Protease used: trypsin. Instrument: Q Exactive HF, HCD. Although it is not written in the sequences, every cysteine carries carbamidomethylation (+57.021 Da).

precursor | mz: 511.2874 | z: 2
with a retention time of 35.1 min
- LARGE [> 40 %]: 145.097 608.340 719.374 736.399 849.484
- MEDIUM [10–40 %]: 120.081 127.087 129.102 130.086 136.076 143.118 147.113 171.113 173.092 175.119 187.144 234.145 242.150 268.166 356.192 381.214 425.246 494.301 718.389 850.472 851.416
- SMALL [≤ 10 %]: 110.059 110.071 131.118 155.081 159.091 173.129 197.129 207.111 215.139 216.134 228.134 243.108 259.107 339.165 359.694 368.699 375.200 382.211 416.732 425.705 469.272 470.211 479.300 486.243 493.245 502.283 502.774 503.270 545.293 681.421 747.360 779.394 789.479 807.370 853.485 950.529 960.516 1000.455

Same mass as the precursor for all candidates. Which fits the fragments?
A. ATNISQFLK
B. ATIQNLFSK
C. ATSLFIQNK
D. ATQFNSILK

ATIQNLFSK, candidate B. Matched b and y ions per candidate: 6 for A, 11 for B, 5 for C and 5 for D.

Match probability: 99%
Fragment matches: 147.113 y1 | 234.145 y2 | 381.214 y3 | 494.301 y4 | 608.340 y5 | 736.399 y6 | 368.699 y6++ | 849.484 y7 | 425.246 y7++ | 950.529 y8 | 173.092 b2 | 129.102 y1-H2O | 130.086 y1-NH3 | 216.134 y2-H2O | 718.389 y6-H2O | 719.374 y6-NH3 | 359.694 y6-H2O++ | 416.732 y7-NH3++ | 155.081 b2-H2O | 268.166 b3-H2O | 145.097 a2 | 502.283 precursor-H2O++ | 502.774 precursor-NH3++ | 187.144 TI-CO internal | 197.129 TI-H2O internal | 215.139 TI internal | 228.134 NL internal | 242.150 IQ internal | 243.108 QN internal | 356.192 IQN internal | 375.200 NLF internal | 120.081 immonium F